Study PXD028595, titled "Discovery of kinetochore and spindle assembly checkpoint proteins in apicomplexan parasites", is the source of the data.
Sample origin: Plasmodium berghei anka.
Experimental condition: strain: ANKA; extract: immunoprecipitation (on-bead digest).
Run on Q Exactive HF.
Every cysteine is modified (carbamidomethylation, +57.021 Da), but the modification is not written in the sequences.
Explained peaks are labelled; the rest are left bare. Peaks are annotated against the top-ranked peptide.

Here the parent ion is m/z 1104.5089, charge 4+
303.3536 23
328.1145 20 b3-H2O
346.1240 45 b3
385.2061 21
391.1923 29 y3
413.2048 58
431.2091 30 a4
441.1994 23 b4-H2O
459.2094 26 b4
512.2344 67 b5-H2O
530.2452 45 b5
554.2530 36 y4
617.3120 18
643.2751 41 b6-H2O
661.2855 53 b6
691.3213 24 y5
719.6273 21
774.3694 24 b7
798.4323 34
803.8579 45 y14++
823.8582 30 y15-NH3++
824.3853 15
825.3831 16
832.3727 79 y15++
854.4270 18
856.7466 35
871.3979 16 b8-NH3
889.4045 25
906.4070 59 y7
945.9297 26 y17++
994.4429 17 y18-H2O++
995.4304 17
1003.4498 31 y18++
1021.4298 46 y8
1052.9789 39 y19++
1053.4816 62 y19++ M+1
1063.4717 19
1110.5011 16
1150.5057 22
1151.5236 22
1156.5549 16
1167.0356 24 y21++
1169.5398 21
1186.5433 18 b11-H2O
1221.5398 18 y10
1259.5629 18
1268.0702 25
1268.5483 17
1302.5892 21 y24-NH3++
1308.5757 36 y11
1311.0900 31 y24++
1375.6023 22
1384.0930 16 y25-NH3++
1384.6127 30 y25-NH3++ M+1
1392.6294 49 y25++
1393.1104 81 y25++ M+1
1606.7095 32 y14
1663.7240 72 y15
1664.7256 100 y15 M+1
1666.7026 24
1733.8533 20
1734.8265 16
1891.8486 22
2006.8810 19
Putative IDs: {"ETDIAMLNNTTINTVYSSNN[Deamidated]IVDNIGPSNSTVDNTHYTDR": "75%", "ETDIAMLNNTTINTVYSSN[Deamidated]NIVDNIGPSNSTVDNTHYTDR": "15%"}